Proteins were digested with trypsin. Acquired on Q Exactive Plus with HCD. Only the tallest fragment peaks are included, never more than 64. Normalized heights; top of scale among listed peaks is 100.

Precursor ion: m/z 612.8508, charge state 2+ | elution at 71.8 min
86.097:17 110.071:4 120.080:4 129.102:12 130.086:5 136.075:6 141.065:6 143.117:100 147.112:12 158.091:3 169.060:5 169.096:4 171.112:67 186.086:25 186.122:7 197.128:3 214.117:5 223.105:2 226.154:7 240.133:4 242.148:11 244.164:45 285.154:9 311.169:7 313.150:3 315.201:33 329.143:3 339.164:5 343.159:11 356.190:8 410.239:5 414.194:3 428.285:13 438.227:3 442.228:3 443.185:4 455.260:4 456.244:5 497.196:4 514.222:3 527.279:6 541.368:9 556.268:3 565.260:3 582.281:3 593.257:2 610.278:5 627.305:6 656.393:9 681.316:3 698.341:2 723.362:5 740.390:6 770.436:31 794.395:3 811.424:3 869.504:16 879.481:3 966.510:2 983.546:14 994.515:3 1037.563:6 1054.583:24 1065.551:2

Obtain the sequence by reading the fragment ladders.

Converting the precursor at m/z 612.8508 (2+) to neutral mass gives 1223.687 Da.

y series, read from the C-terminus, starting from water plus a proton (19.018):
y1 147.112: +128.094 = K
y2 244.164: +97.052 = P
y3 315.201: +71.037 = A
y4 428.285: +113.084 = L/I
y5 541.368: +113.083 = L/I
y6 656.393: +115.025 = D
y7 770.436: +114.043 = N
y8 869.504: +99.068 = V
y9 983.546: +114.042 = N
y10 1054.583: +71.037 = A
The last y ion falls 170.11 short of MH+, which corresponds to perhaps A + V, or G + L/I (order unknown)

Start at 1.007 (a proton) and follow the b series from the N-terminus:
b2 171.112: +170.105 = perhaps A + V, or G + L/I (order unknown)
b3 242.148: +71.036 = A
b4 356.190: +114.042 = N
b5 455.260: +99.070 = V

From these steps alone: [170.105 Da]ANVNDLLAPK. L = Leu or Ile.

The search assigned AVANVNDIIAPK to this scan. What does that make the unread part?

AV weighs 170.106, for the gap of 170.105.
Calculated mass 1223.687 Da; observed 1223.687 Da.

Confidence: near certain, 99%
Peaks accounted for:
- y(1)+, 147.11
- y(2)+, 244.16
- y(3)+, 315.20
- y(4)+, 428.29
- y(5)+, 541.37
- y(6)+, 656.39
- y(7)+, 770.44
- y(8)+, 869.50
- y(9)+, 983.55
- y(10)+, 1054.58
- b(2)+, 171.11
- b(3)+, 242.15
- b(4)+, 356.19
- b(5)+, 455.26
- y(1)-H2O+, 129.10
- y(1)-NH3+, 130.09
- y(2)-H2O+, 226.15
- y(10)-NH3+, 1037.56
- b(4)-NH3+, 339.16
- b(5)-NH3+, 438.23
- a(2)+, 143.12
- AN-CO internal, 158.09
- AP internal, 169.10
- AN internal, 186.09
- NV-CO internal, 186.12
- NV internal, 214.12
- VAN internal, 285.15
- VND internal, 329.14
- NDI internal, 343.16
- VNDI internal, 442.23
- NVND internal, 443.19
- NDII internal, 456.24
- imm L/I, 86.10